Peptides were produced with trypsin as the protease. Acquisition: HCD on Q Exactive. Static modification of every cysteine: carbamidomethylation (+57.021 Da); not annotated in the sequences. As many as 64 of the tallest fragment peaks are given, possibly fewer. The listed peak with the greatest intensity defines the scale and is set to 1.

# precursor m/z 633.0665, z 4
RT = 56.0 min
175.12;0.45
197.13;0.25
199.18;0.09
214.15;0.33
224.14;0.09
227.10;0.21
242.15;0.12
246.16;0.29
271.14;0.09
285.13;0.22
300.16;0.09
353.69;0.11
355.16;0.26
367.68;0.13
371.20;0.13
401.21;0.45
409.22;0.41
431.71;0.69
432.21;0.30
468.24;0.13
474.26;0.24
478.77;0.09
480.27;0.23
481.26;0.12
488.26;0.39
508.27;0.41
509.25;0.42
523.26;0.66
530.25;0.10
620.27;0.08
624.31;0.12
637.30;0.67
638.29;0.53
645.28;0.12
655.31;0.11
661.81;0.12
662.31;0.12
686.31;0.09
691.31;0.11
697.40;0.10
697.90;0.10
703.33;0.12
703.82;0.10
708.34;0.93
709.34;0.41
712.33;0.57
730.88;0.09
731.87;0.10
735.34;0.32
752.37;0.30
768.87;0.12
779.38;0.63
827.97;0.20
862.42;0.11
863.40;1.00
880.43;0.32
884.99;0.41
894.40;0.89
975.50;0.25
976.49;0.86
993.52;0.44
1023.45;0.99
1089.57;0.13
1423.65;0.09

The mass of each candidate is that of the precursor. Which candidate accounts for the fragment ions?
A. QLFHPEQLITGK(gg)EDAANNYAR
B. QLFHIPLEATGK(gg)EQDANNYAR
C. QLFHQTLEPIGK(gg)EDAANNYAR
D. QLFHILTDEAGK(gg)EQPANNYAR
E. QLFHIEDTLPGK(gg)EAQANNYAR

Best fit: A
Number of matched b and y ions: 17 for A, 8 for B, 11 for C, 7 for D and 7 for E.

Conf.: 0.99
Identified fragments: {"y1": 175.12, "a2": 214.15, "b2-H2O": 224.14, "PE internal": 227.10, "b2": 242.15, "y2": 246.16, "FH internal": 285.13, "GK(gg) internal": 300.16, "PEQ internal": 355.16, "b6-H2O^2+": 367.68, "b3-H2O": 371.20, "TGK(gg) internal": 401.21, "y3": 409.22, "b7-H2O^2+": 431.71, "b7-NH3^2+": 432.21, "PEQL internal": 468.24, "b8-H2O^2+": 488.26, "b4-H2O": 508.27, "b4-NH3": 509.25, "y4": 523.26, "TGK(gg)E internal": 530.25, "y5-NH3": 620.27, "y5": 637.30, "y11^2+": 661.81, "y11^2+ M+1": 662.31, "y6-NH3": 691.31, "y12-H2O^2+": 703.33, "y12-NH3^2+": 703.82, "y6": 708.34, "y12^2+": 712.33, "b6-NH3": 735.34, "b6": 752.37, "y13^2+": 768.87, "y7": 779.38, "b7-H2O": 862.42, "b7-NH3": 863.40, "b7": 880.43, "y8": 894.40, "b8-H2O": 975.50, "b8-NH3": 976.49, "b8": 993.52, "y9": 1023.45, "b9-NH3": 1089.57, "y12": 1423.65}